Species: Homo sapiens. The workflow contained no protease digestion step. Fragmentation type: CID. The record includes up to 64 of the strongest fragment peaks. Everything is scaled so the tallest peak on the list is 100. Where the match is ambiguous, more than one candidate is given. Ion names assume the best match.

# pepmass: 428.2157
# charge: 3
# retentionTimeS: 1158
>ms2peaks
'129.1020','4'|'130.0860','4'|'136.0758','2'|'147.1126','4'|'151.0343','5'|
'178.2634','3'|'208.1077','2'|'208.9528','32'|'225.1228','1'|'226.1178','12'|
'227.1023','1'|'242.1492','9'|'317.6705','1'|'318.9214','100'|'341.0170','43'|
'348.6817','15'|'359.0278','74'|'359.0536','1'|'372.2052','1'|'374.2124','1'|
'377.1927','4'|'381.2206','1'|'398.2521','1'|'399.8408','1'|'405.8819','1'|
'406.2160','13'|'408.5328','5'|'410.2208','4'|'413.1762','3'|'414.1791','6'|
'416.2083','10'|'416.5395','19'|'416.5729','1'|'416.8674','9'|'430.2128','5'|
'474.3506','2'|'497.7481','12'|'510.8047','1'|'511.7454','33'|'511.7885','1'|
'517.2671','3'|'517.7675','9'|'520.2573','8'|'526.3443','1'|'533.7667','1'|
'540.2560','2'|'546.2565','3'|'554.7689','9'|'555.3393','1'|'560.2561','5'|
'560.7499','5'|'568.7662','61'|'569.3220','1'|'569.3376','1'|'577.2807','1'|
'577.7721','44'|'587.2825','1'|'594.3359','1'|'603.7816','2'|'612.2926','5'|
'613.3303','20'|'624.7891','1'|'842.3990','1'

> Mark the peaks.
m/z 129.1020: y_1-H2O
m/z 130.0860: y_1-NH3
m/z 136.0758: immonium Y
m/z 147.1126: y_1
m/z 348.6817: b_5^2+
m/z 377.1927: b_3
m/z 430.2128: b_6^2+
m/z 511.7454: b_7^2+
m/z 540.2560: b_4
m/z 560.2561: b_8-NH3^2+
m/z 568.7662: b_8^2+
m/z 587.2825: y_4
m/z 842.3990: b_6-NH3

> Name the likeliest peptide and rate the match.
RGYYRYYNK (0.99)